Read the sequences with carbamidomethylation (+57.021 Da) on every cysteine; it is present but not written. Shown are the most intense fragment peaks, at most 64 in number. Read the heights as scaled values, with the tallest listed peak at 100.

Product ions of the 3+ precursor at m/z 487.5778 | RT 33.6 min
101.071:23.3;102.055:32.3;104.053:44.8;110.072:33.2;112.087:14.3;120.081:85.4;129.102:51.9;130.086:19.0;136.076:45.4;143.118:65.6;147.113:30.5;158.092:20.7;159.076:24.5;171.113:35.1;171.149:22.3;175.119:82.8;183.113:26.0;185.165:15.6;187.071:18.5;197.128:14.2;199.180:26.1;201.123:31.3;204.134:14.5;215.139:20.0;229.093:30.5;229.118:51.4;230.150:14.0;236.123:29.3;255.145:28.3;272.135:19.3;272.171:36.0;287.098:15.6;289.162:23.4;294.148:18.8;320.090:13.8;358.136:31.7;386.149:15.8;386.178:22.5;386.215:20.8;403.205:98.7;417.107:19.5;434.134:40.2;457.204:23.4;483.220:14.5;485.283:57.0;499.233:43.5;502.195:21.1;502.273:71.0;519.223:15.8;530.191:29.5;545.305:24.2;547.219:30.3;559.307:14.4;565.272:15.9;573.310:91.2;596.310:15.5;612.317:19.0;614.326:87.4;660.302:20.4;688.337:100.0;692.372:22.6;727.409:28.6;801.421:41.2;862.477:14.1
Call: NGDM(ox)LILDAVNNR
Probability: 99%
Lower-ranked matches: none in contention
Modifications: oxidation on M4
Formula: C59H101N19O22S
Calculated monoisotopic mass: 1459.7089 Da
Share of listed intensity explained: 39%
Cleavages seen: 10 of 12
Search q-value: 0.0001
Residues whose order the peaks leave open: N1-D3
Peak identities:
- 104.053: M immonium
- 112.087: R-NH3 immonium
- 158.092: y1-NH3
- 175.119: y1
- 272.135: y2-NH3
- 287.098: b3
- 289.162: y2
- 320.090: internal GDM(ox)
- 386.178: y3-NH3
- 403.205: y3
- 417.107: b4-NH3
- 434.134: b4
- 483.220: b5-CH4SO
- 502.273: y4
- 519.223: a5
- 530.191: b5-NH3
- 547.219: b5
- 573.310: y5
- 660.302: b6
- 688.337: y6
- 801.421: y7

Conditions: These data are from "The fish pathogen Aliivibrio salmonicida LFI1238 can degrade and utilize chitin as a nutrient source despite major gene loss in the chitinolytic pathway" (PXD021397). The sample was taken from Aliivibrio salmonicida LFI1238. Recorded for this sample: strain: LFI1238; medium: minimal medium with 1% beta-chitin as sole carbon source; time: mid-exponential phase. The proteins had been digested by trypsin. Note that the data were acquired on Q Exactive with HCD fragmentation.